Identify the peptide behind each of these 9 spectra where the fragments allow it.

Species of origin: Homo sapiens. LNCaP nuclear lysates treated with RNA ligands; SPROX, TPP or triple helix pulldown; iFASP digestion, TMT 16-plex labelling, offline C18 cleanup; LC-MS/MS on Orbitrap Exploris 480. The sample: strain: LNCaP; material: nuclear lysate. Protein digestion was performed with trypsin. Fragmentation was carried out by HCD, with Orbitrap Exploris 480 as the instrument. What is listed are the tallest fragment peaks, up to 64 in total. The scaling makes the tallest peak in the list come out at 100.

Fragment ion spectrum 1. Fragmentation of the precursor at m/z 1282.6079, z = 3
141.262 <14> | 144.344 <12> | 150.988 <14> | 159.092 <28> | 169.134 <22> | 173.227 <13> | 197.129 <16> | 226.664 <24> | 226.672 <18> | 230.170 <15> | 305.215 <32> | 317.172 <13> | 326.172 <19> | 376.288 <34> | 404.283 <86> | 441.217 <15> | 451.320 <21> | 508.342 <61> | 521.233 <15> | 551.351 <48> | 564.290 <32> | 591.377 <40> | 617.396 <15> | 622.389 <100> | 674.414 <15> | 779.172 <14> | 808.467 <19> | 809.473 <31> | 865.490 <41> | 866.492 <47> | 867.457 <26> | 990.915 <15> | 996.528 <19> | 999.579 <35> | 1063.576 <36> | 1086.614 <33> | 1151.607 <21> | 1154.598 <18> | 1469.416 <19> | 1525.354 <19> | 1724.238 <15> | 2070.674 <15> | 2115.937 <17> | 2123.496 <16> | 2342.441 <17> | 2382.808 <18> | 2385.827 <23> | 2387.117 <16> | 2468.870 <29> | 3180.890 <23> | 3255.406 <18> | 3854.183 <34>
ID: (tmtpro)-VFAWGMGTNYQLGTGQDEDAWSPVEM(ox)M(ox)GK(tmtpro), probability 90%
Modifications: a TMTpro tag on the N-terminus, oxidation on M26, oxidation on M27 and a TMTpro tag on K29
Elemental formula: C157[13C]14H255N37[15N]4O53S3
Bond coverage: 10 of 28
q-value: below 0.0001
Fragment annotation:
| m/z | ion |
|---|---|
| 451.320 | y(1) |
| 508.342 | y(2) |
| 564.290 | y(7)++ |
| 404.283 | b(1) |
| 551.351 | b(2) |
| 622.389 | b(3) |
| 808.467 | b(4) |
| 865.490 | b(5) |
| 996.528 | b(6) |
| 1154.598 | b(8) |
| 591.377 | y(3)-CH4SO |
| 867.457 | y(5)-CH4SO |
| 1063.576 | y(7)-CH4SO |
| 376.288 | a(1) |
| 326.172 | internal PVE |
| 159.092 | imm. W |
| 305.215 | whole tag |

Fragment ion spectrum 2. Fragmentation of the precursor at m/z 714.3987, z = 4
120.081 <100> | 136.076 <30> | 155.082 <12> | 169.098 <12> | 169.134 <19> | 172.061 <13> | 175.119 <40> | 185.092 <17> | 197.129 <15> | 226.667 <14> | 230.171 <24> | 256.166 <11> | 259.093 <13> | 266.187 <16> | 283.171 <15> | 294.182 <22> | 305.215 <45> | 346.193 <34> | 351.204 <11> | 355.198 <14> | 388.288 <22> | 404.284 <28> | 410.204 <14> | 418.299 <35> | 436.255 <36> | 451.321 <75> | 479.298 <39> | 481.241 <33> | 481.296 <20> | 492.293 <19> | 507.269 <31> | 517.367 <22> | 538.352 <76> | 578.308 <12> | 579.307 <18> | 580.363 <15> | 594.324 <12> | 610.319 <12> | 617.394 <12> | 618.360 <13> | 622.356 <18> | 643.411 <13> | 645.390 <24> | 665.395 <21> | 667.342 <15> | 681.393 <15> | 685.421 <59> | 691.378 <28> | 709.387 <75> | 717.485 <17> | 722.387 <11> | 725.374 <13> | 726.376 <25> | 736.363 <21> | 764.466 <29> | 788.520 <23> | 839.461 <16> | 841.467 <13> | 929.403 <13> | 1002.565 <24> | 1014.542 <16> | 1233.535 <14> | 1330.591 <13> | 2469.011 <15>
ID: (tmtpro)-LM(ox)GSPPVPGPSAALTTMQLFSK(tmtpro), probability 90%
Modifications: a TMTpro tag on the N-terminus, oxidation on M2 and a TMTpro tag on K22
Elemental formula: C116[13C]14H214N26[15N]4O36S2
Bond coverage: 7 of 21
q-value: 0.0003
Fragment annotation:
| m/z | ion |
|---|---|
| 451.321 | y(1) |
| 538.352 | y(2) |
| 685.421 | y(3) |
| 418.299 | b(1) |
| 622.356 | b(3) |
| 709.387 | b(4) |
| 1002.565 | b(7) |
| 841.467 | y(13)-NH3++ |
| 645.390 | b(4)-CH4SO |
| 691.378 | b(4)-H2O |
| 681.393 | a(4) |
| 256.166 | internal AAL |
| 294.182 | internal PPV |
| 351.204 | internal PVPG |
| 410.204 | internal PGPSA |
| 481.241 | internal PGPSAA |
| 120.081 | imm. F |
| 305.215 | whole tag |

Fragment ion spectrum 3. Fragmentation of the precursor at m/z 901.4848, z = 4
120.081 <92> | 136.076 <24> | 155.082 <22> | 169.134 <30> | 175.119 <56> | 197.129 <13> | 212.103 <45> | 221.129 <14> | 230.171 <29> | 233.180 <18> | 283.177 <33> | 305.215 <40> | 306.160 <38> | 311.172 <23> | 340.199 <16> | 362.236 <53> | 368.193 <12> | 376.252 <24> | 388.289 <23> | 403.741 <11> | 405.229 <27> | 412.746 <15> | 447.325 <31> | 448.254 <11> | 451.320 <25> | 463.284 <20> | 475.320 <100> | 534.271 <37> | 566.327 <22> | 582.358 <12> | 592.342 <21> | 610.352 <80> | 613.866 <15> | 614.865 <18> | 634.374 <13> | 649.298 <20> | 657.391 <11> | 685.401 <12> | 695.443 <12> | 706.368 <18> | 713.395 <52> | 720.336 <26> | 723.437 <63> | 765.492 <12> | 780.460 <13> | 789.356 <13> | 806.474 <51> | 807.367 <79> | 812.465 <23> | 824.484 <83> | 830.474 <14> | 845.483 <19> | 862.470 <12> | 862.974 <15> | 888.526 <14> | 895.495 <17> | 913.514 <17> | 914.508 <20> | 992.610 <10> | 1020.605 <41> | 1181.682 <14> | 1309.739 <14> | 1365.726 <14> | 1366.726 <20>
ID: (tmtpro)-ASFITPVPGGVGPMTVAM(ox)LM(ox)QSTVESAK(tmtpro)R, probability 35% / (tmtpro)-ASFITPVPGGVGPM(ox)TVAM(ox)LMQSTVESAK(tmtpro)R, probability 30% / (tmtpro)-ASFITPVPGGVGPM(ox)TVAMLM(ox)QSTVESAK(tmtpro)R, probability 25%
The peaks do not settle the modification site.
Fragment annotation (best match):
| m/z | ion |
|---|---|
| 175.119 | y(1) |
| 765.492 | y(4) |
| 1181.682 | y(8) |
| 1309.739 | y(9) |
| 376.252 | b(1) |
| 463.284 | b(2) |
| 610.352 | b(3) |
| 723.437 | b(4) |
| 824.484 | b(5) |
| 1020.605 | b(7) |
| 592.342 | b(3)-H2O |
| 806.474 | b(5)-H2O |
| 582.358 | a(3) |
| 695.443 | a(4) |
| 992.610 | a(7) |
| 212.103 | internal PGG |
| 311.172 | internal VPGG |
| 368.193 | internal PGGVG |
| 120.081 | imm. F |
| 305.215 | whole tag |

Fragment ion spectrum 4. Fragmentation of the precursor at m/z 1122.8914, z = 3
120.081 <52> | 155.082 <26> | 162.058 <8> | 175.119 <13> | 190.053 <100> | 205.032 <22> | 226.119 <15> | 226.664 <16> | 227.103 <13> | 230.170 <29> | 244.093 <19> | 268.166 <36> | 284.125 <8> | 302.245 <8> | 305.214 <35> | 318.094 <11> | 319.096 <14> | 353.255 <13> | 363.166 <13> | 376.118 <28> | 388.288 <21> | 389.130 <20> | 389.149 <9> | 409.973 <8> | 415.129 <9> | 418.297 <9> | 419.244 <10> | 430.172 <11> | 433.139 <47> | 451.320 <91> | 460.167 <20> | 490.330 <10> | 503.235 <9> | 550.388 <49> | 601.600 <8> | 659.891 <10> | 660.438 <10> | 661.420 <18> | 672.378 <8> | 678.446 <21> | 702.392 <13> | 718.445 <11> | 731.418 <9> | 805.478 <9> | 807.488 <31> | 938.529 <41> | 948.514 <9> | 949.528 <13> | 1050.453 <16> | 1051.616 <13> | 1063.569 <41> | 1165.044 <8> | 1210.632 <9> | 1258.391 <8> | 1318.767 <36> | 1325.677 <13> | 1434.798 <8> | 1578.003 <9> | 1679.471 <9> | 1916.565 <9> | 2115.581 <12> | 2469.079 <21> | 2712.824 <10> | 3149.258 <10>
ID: (ac)-M(ox)EGGFGSDFGGSGSGK(tmtpro)LDPGLIMEQVK(tmtpro), probability 90%
Modifications: acetylation on the N-terminus, oxidation on M1, a TMTpro tag on K16 and a TMTpro tag on K27
Elemental formula: C134[13C]14H234N32[15N]4O48S2
Bond coverage: 11 of 26
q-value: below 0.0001
Fragment annotation:
| m/z | ion |
|---|---|
| 451.320 | y(1) |
| 550.388 | y(2) |
| 678.446 | y(3) |
| 807.488 | y(4) |
| 938.529 | y(5) |
| 1051.616 | y(6) |
| 1318.767 | y(9) |
| 659.891 | y(9)++ |
| 190.053 | b(1) |
| 319.096 | b(2) |
| 376.118 | b(3) |
| 433.139 | b(4) |
| 660.438 | y(3)-H2O |
| 661.420 | y(3)-NH3 |
| 415.129 | b(4)-H2O |
| 162.058 | a(1) |
| 155.082 | internal PG |
| 244.093 | internal EGG |
| 268.166 | internal PGL |
| 389.149 | internal MEQ |
| 490.330 | internal GK(tmtpro) |
| 718.445 | internal GK(tmtpro)LD |
| 120.081 | imm. F |
| 305.214 | whole tag |

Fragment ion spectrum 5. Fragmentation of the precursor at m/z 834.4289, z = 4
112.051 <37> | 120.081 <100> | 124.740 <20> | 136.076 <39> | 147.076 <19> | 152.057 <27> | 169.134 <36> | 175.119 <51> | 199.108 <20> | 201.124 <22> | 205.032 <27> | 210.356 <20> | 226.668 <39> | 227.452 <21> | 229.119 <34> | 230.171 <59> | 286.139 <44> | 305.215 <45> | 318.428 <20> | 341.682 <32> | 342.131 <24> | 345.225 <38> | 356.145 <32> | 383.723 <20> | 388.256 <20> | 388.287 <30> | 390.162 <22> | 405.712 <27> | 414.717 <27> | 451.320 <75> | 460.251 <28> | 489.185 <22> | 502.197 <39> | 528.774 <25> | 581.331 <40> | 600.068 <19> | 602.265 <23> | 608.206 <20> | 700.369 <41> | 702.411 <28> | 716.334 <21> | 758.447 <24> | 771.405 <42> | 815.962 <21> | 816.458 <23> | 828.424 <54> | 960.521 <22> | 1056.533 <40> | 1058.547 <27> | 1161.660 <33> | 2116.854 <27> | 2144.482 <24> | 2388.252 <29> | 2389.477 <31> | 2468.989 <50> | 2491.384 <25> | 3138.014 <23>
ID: (tmtpro)-M(ox)FTAGIDLMDMASDILQPK(tmtpro)GDDVAR, probability 90%
Modifications: a TMTpro tag on the N-terminus, oxidation on M1 and a TMTpro tag on K19
Elemental formula: C131[13C]14H238N32[15N]4O46S3
Bond coverage: 11 of 24
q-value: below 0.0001
Fragment annotation:
| m/z | ion |
|---|---|
| 175.119 | y(1) |
| 345.225 | y(3) |
| 460.251 | y(4) |
| 1161.660 | y(8) |
| 581.331 | y(8)++ |
| 758.447 | y(11)++ |
| 815.962 | y(12)++ |
| 960.521 | y(15)++ |
| 700.369 | b(3) |
| 771.405 | b(4) |
| 828.424 | b(5) |
| 1056.533 | b(7) |
| 286.139 | internal GID |
| 702.411 | internal PK(tmtpro)GD |
| 120.081 | imm. F |
| 305.215 | whole tag |
| 816.458 | y(12)++ 13C |

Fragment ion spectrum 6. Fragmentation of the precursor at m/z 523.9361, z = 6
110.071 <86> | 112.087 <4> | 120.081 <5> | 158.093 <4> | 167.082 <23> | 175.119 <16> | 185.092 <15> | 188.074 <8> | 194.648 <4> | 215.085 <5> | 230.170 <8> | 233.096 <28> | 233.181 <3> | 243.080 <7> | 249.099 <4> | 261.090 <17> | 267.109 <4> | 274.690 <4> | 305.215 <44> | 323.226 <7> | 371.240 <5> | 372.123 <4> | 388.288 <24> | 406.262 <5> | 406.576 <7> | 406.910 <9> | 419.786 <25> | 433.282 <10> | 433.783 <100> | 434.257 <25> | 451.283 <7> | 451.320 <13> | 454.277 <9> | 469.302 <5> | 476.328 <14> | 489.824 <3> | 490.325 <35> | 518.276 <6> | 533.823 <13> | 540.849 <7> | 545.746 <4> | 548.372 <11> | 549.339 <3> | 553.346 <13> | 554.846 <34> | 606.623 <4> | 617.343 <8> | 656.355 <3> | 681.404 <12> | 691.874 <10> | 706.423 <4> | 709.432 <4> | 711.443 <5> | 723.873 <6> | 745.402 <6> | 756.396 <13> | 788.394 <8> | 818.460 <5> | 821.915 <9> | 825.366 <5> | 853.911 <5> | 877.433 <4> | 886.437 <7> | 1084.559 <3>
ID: (tmtpro)-EK(tmtpro)LEMEM(ox)EAARHEHQVM(ox)LMR, probability 30% / (tmtpro)-EK(tmtpro)LEMEMEAARHEHQVM(ox)LM(ox)R, probability 20% / (tmtpro)-EK(tmtpro)LEM(ox)EMEAARHEHQVM(ox)LMR, probability 20% / (tmtpro)-EK(tmtpro)LEMEM(ox)EAARHEHQVMLM(ox)R, probability 10%
The peaks do not settle the modification site.
Fragment annotation (best match):
| m/z | ion |
|---|---|
| 175.119 | y(1) |
| 434.257 | b(1) |
| 433.783 | b(2)++ |
| 490.325 | b(3)++ |
| 554.846 | b(4)++ |
| 158.093 | y(1)-NH3 |
| 406.262 | a(1) |
| 110.071 | imm. H |
| 112.087 | imm. R-NH3 |
| 305.215 | whole tag |

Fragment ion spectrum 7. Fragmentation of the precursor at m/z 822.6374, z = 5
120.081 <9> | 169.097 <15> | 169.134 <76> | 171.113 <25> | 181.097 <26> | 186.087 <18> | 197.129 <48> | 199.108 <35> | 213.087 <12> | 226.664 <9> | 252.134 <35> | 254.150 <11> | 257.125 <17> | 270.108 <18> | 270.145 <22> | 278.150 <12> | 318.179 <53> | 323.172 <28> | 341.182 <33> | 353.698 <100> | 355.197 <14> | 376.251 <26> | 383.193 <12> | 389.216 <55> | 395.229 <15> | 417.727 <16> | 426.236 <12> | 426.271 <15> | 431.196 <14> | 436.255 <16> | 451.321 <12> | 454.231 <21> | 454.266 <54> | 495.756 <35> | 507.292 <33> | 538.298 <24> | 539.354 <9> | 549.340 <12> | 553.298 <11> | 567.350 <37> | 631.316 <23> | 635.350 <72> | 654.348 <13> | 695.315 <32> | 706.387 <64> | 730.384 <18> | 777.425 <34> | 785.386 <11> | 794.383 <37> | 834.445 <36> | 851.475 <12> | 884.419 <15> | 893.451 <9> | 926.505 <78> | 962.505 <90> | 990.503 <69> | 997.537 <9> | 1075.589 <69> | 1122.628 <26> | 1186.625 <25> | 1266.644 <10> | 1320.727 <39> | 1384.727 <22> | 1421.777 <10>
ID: (tmtpro)-AMQAAGQIPATALLPTMTPDGLAVTPTPVPVVGSQM(ox)TR, probability 90%
Modifications: a TMTpro tag on the N-terminus and oxidation on M36
Elemental formula: C173[13C]7H303N45[15N]2O55S3
Bond coverage: 14 of 37
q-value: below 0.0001
Fragment annotation:
| m/z | ion |
|---|---|
| 695.315 | y(6) |
| 794.383 | y(7) |
| 893.451 | y(8) |
| 990.503 | y(9) |
| 495.756 | y(9)++ |
| 1186.625 | y(11) |
| 1384.727 | y(13) |
| 376.251 | b(1) |
| 507.292 | b(2) |
| 635.350 | b(3) |
| 706.387 | b(4) |
| 777.425 | b(5) |
| 834.445 | b(6) |
| 962.505 | b(7) |
| 1075.589 | b(8) |
| 631.316 | y(6)-CH4SO |
| 730.384 | y(7)-CH4SO |
| 926.505 | y(9)-CH4SO |
| 1122.628 | y(11)-CH4SO |
| 1320.727 | y(13)-CH4SO |
| 1421.777 | y(14)-CH4SO |
| 252.134 | internal PAT-H2O |
| 257.125 | internal AGQ |
| 270.108 | internal PDG |
| 270.145 | internal PAT |
| 341.182 | internal PATA |
| 383.193 | internal PDGL |
| 395.229 | internal PTPV |
| 431.196 | internal PTMT |
| 454.231 | internal PDGLA |
| 454.266 | internal PATAL |
| 549.340 | internal PVPVVG |
| 553.298 | internal PDGLAV |
| 567.350 | internal PATALL |

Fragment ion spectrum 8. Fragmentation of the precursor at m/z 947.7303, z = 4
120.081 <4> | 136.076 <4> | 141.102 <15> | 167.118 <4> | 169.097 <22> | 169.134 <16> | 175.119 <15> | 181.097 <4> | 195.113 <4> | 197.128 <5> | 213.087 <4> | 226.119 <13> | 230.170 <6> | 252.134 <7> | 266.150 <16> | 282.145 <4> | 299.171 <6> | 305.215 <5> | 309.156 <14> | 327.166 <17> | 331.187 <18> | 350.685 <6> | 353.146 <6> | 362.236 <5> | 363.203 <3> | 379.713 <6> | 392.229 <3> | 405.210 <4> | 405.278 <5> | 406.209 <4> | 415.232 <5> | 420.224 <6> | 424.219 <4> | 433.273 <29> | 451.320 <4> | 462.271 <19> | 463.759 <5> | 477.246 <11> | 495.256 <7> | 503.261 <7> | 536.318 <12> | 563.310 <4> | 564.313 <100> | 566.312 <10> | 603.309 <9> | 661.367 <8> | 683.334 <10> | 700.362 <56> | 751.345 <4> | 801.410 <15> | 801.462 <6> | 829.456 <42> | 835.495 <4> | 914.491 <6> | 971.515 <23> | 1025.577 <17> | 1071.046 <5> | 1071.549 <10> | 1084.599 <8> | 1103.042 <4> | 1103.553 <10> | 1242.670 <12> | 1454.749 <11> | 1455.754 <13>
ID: (tmtpro)-GAMPPAPVPAGTPAPPGPATM(ox)M(ox)PDGTLGLTPPTTER, probability 90%
Modifications: a TMTpro tag on the N-terminus, oxidation on M21 and oxidation on M22
Elemental formula: C159[13C]7H268N40[15N]2O52S3
Bond coverage: 16 of 35
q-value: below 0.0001
Fragment annotation:
| m/z | ion |
|---|---|
| 175.119 | y(1) |
| 405.210 | y(3) |
| 603.309 | y(5) |
| 700.362 | y(6) |
| 350.685 | y(6)++ |
| 801.410 | y(7) |
| 914.491 | y(8) |
| 971.515 | y(9) |
| 1084.599 | y(10) |
| 1242.670 | y(12) |
| 1454.749 | y(14) |
| 362.236 | b(1) |
| 433.273 | b(2) |
| 564.313 | b(3) |
| 661.367 | b(4) |
| 829.456 | b(6) |
| 1025.577 | b(8) |
| 683.334 | y(6)-NH3 |
| 405.278 | a(2) |
| 536.318 | a(3) |
| 801.462 | a(6) |
| 141.102 | internal PA-CO |
| 167.118 | internal PP-CO |
| 169.097 | internal PA |
| 169.134 | internal PV-CO |
| 195.113 | internal PP |
| 197.128 | internal PV |
| 213.087 | internal PD |
| 226.119 | internal PAG |
| 252.134 | internal PPG |
| 266.150 | internal PPA |
| 327.166 | internal PAGT |
| 363.203 | internal PPAP |
| 420.224 | internal PAPPG |
| 424.219 | internal PAGTP |
| 462.271 | internal PPAPV |
| 495.256 | internal PAGTPA |
| 305.215 | whole tag |
| 1455.754 | y(14) 13C |

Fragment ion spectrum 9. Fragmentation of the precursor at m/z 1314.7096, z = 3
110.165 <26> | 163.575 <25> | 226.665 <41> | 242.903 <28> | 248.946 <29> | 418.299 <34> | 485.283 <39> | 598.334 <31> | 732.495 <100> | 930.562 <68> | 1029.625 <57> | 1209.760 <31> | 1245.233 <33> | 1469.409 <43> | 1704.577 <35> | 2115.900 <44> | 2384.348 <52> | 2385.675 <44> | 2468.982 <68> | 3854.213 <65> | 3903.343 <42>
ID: (tmtpro)-IQDVGLVPMGGVMSGAVPAAAAQEAVEEDIPIAK(tmtpro), probability 60%
Fragment annotation:
| m/z | ion |
|---|---|
| 732.495 | y(4) |
| 418.299 | b(1) |
| 930.562 | b(6) |
| 1029.625 | b(7) |